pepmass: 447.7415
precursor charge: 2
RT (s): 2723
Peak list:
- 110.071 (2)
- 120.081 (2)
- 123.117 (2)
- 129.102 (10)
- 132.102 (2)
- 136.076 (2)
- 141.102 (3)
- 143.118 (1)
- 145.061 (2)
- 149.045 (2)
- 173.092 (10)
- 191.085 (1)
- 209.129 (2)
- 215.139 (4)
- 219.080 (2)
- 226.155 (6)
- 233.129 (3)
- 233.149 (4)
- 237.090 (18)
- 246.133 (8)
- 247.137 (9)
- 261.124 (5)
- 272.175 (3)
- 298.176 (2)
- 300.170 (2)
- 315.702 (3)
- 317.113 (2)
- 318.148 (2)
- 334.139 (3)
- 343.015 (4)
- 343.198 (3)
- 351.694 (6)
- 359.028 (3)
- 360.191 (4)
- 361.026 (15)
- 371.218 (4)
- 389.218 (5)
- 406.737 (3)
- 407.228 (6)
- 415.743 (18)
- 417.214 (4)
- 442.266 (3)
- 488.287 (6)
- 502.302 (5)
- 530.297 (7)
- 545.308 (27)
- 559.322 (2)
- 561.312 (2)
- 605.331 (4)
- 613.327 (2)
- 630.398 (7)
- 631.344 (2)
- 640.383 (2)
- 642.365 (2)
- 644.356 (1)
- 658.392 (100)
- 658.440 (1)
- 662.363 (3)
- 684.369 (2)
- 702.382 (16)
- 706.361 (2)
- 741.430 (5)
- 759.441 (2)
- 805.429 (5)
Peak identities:
* 136.076 = imm(Y)
* 173.092 = y2-64
* 209.129 = b2-17
* 219.080 = y2-18
* 226.155 = b2
* 233.129 = internal PY-28
* 237.090 = y2
* 261.124 = internal PY
* 318.148 = internal GLM(+15.99)
* 343.198 = y4-64
* 360.191 = internal PYV
* 389.218 = b3
* 415.743 = precursor-64^2+
* 417.214 = internal PYVG
* 442.266 = y5-64
* 488.287 = b4
* 530.297 = internal PYVGL
* 545.308 = b5
* 605.331 = y6-64
* 630.398 = a6
* 640.383 = b6-18
* 658.392 = b6
* 702.382 = y7-64
* 741.430 = b7-64
* 805.429 = b7
Best candidate: KPYVGLM(+15.99)A (0.99)
PTMs: oxidation on M7
Formula: C41H67N9O11S
Intensity explained: 66%
Bonds covered: 6 of 7
Observed mass: 893.468 Da
Order taken from the database: K1-P2

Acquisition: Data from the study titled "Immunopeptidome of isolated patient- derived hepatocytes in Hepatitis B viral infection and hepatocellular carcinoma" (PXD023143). Source organism: Homo sapiens. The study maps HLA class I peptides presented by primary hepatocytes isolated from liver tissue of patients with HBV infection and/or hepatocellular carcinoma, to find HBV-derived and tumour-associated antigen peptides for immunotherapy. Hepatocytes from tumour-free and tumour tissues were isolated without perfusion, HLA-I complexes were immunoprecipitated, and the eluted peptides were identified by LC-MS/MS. Sample conditions: extract: HLA-I bound peptides (immunoprecipitation). Protease: none. Measured on Orbitrap Fusion Lumos (HCD).